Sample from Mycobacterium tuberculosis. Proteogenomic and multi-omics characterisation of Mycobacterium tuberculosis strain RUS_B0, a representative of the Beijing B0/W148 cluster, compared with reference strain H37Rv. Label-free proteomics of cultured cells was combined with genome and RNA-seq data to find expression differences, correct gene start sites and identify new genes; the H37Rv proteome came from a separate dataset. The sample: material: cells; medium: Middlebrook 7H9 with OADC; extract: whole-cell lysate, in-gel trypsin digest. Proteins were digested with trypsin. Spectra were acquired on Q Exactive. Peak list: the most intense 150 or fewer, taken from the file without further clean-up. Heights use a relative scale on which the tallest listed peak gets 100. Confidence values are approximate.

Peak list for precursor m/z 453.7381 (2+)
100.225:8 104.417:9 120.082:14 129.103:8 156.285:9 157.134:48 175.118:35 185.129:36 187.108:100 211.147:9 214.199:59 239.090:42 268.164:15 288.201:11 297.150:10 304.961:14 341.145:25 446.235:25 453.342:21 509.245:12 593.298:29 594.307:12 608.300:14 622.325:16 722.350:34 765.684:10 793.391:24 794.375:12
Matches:
  LAEFGVDR - 99%
Chemical formula: C40H63N11O13; Explained intensity: 38%; Bond coverage: 5 of 7; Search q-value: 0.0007; Neutral mass: 905.462 Da; Order not shown by the fragments: G5-D7
Explained peaks:
* 120.082 = imm(F)
* 157.134 = a2
* 175.118 = y1
* 185.129 = b2
* 297.150 = y5++
* 446.235 = y4
* 593.298 = y5
* 722.350 = y6
* 793.391 = y7